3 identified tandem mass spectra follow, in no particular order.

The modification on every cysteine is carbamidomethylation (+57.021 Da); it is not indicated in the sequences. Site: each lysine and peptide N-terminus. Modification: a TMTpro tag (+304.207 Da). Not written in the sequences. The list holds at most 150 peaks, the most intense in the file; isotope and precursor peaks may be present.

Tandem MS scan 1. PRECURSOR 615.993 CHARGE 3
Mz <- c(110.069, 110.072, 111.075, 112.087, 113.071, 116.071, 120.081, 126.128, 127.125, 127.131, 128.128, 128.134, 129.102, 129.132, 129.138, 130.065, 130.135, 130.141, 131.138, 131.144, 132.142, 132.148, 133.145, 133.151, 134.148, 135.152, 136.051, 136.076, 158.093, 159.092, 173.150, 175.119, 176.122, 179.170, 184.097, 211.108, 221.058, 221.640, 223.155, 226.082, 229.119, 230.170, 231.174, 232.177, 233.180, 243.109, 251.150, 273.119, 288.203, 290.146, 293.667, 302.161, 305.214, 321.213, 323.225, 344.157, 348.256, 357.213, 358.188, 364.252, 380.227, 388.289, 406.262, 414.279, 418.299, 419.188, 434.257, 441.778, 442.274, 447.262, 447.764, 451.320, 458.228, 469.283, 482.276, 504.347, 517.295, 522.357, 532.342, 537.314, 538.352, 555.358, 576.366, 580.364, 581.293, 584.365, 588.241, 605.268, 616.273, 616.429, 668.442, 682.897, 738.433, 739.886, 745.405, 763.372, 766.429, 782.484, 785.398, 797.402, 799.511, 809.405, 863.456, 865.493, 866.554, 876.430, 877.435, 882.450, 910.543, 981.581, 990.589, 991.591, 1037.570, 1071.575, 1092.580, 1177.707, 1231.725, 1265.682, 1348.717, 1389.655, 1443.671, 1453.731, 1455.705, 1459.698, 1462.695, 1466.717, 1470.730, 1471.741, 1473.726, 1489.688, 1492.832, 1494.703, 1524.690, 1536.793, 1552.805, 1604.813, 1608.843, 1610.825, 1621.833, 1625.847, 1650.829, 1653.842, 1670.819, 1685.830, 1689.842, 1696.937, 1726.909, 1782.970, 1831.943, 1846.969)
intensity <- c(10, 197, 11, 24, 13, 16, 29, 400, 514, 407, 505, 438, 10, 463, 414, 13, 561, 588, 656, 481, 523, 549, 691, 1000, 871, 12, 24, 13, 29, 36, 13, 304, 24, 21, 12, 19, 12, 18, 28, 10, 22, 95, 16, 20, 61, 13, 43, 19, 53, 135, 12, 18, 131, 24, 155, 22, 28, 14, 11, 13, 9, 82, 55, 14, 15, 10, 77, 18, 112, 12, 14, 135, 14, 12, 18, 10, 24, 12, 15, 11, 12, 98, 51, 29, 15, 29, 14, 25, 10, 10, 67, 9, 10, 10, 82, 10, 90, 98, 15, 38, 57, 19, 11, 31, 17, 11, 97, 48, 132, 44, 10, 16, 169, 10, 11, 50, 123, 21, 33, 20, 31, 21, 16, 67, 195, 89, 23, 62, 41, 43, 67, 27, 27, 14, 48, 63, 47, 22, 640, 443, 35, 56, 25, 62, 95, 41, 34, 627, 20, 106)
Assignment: EM(ox)IDKWEDR
Confidence: 90%
Modified residues: oxidation on M2
Monoisotopic mass: 1844.9588 Da
Protein: Spectrin beta chain (LOC103066834, A0A9F2N7W4)
Species: Python bivittatus
Matched peaks: 175.12: y1, 290.15: y2, 419.19: y3, 605.27: y4, 1037.57: y5, 1265.68: y7, 434.26: b1, 581.29: b2, 809.41: b4, 158.09: y1-NH3, 273.12: y2-NH3, 588.24: y4-NH3, 1348.72: y8-CH4SO, 517.30: b2-CH4SO, 745.41: b4-CH4SO, 1177.71: b5-CH4SO, 1492.83: b7-CH4SO, 1653.84: b8-H2O, 406.26: a1, 112.09: R-NH3 immonium, 159.09: W immonium, 305.21: intact tag, 126.13: reporter ion, 127.13: reporter ion, 127.13: reporter ion, 128.13: reporter ion, 128.13: reporter ion, 129.13: reporter ion, 129.14: reporter ion, 130.14: reporter ion, 130.14: reporter ion, 131.14: reporter ion, 131.14: reporter ion, 132.14: reporter ion, 132.15: reporter ion, 133.15: reporter ion, 133.15: reporter ion, 134.15: reporter ion, 135.15: reporter ion, 176.12: y1 isotope

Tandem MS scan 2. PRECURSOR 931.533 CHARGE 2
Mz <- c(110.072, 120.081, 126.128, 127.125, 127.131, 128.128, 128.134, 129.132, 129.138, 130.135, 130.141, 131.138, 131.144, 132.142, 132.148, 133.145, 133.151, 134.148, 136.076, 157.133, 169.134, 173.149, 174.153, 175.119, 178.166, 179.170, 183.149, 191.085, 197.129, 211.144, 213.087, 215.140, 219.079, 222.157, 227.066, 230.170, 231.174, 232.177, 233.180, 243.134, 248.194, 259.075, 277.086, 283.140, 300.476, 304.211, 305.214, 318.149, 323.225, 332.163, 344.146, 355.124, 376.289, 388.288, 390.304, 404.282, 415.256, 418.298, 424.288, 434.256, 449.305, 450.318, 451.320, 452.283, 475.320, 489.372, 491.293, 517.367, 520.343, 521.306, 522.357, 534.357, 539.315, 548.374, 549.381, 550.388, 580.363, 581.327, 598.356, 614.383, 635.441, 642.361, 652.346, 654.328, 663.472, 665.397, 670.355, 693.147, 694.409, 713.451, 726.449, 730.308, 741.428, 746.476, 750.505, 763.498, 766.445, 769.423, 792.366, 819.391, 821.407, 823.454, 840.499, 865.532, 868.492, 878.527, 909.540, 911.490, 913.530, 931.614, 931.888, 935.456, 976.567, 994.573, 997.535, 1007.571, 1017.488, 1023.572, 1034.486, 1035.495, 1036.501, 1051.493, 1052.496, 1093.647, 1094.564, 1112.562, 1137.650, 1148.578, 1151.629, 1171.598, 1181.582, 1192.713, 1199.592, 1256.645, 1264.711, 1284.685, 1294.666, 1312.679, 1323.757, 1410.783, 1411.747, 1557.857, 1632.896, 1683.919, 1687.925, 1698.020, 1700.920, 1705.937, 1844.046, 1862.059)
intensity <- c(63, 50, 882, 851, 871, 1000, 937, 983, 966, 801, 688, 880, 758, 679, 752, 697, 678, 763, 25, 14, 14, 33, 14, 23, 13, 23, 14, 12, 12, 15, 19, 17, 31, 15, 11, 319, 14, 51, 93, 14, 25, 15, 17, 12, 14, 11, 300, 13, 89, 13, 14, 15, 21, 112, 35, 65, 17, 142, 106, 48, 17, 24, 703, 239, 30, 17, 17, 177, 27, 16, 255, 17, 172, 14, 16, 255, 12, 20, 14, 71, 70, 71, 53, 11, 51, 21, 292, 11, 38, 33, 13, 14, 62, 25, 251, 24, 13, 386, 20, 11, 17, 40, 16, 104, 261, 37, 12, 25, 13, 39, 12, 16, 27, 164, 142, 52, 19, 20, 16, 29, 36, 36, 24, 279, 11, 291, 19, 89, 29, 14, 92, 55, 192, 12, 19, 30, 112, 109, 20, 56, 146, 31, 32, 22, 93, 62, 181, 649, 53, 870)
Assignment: FSMVVEDSIVK
Confidence: 99%
Modified residues: only the fixed ones
Monoisotopic mass: 1861.0516 Da
Protein: Peroxiredoxin-5 (PRDX5, A0A9F2R2Y3)
Species: Python bivittatus
Matched peaks: 451.32: y1, 550.39: y2, 663.47: y3, 750.51: y4, 865.53: y5, 994.57: y6, 1093.65: y7, 1192.71: y8, 1323.76: y9, 1410.78: y10, 452.28: b1, 539.32: b2, 670.36: b3, 769.42: b4, 868.49: b5, 997.54: b6, 1112.56: b7, 1199.59: b8, 1312.68: b9, 1411.75: b10, 976.57: y6-H2O, 521.31: b2-H2O, 652.35: b3-H2O, 1181.58: b8-H2O, 1294.67: b9-H2O, 424.29: a1, 642.36: a3, 741.43: a4, 840.50: a5, 1171.60: a8, 1284.69: a9, 1862.06: precursor, 191.09: int(SM-CO), 219.08: int(SM), 318.15: int(SMV), 344.15: int(VED), 120.08: F immonium, 305.21: intact tag, 126.13: reporter ion, 127.13: reporter ion, 127.13: reporter ion, 128.13: reporter ion, 128.13: reporter ion, 129.13: reporter ion, 129.14: reporter ion, 130.14: reporter ion, 130.14: reporter ion, 131.14: reporter ion, 131.14: reporter ion, 132.14: reporter ion, 132.15: reporter ion, 133.15: reporter ion, 133.15: reporter ion, 134.15: reporter ion

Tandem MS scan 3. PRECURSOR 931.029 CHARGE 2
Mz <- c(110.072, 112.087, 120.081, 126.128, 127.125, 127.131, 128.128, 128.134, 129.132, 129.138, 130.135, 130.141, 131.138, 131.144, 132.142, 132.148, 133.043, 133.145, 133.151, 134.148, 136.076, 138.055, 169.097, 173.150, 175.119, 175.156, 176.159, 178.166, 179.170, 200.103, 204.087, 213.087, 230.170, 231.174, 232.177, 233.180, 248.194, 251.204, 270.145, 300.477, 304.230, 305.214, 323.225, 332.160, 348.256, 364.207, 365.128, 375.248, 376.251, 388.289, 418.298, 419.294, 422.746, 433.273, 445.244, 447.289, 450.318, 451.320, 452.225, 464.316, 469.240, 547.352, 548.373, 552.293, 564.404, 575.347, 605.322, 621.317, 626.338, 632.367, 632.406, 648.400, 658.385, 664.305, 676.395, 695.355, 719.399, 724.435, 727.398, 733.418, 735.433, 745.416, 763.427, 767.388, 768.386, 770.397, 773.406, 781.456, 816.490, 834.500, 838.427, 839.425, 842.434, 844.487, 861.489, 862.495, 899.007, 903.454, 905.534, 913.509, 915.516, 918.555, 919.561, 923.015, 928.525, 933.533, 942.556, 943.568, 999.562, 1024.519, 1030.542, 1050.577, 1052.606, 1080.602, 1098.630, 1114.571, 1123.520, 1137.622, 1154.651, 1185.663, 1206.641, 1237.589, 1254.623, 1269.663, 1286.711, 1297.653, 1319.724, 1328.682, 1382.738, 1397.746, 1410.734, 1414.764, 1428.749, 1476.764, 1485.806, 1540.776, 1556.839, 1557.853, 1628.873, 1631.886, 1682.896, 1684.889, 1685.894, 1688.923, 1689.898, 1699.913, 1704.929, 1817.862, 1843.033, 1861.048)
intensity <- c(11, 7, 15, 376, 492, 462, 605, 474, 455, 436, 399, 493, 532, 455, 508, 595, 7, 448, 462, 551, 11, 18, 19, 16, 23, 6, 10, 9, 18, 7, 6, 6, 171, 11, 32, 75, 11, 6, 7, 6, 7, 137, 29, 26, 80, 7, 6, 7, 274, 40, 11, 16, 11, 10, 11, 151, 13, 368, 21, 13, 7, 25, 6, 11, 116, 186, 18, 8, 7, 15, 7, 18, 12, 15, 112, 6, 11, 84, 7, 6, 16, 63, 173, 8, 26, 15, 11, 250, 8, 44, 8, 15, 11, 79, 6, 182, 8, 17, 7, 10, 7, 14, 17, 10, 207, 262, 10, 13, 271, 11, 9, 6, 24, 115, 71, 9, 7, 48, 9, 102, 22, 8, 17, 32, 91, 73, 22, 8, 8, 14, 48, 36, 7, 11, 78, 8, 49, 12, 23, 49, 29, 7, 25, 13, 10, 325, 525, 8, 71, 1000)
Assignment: AAQTSVAFGCIK
Confidence: 99%
Modified residues: only the fixed ones
Monoisotopic mass: 1860.0424 Da
Protein: Arginine--tRNA ligase, cytoplasmic (RARS, A0A9F2KUR9)
Species: Python bivittatus
Matched peaks: 451.32: y1, 564.40: y2, 724.44: y3, 781.46: y4, 928.53: y5, 999.56: y6, 1098.63: y7, 1185.66: y8, 1286.71: y9, 1414.76: y10, 1485.81: y11, 376.25: b1, 447.29: b2, 575.35: b3, 676.40: b4, 763.43: b5, 862.50: b6, 933.53: b7, 1080.60: b8, 1137.62: b9, 1297.65: b10, 1410.73: b11, 1397.75: y10-NH3, 658.39: b4-H2O, 745.42: b5-H2O, 844.49: b6-H2O, 915.52: b7-H2O, 348.26: a1, 419.29: a2, 547.35: a3, 648.40: a4, 735.43: a5, 834.50: a6, 905.53: a7, 1052.61: a8, 1269.66: a10, 1382.74: a11, 1861.05: precursor, 200.10: int(AQ), 365.13: int(FGC), 120.08: F immonium, 133.04: C(cam) immonium, 305.21: intact tag, 126.13: reporter ion, 127.13: reporter ion, 127.13: reporter ion, 128.13: reporter ion, 128.13: reporter ion, 129.13: reporter ion, 129.14: reporter ion, 130.14: reporter ion, 130.14: reporter ion, 131.14: reporter ion, 131.14: reporter ion, 132.14: reporter ion, 132.15: reporter ion, 133.15: reporter ion, 133.15: reporter ion, 134.15: reporter ion

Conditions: This sample is of Python bivittatus origin. The protein sample was treated with trypsin for digestion. MS used: Q Exactive HF-X. Fragments with a clear isotope pattern were recalculated as singly charged ions.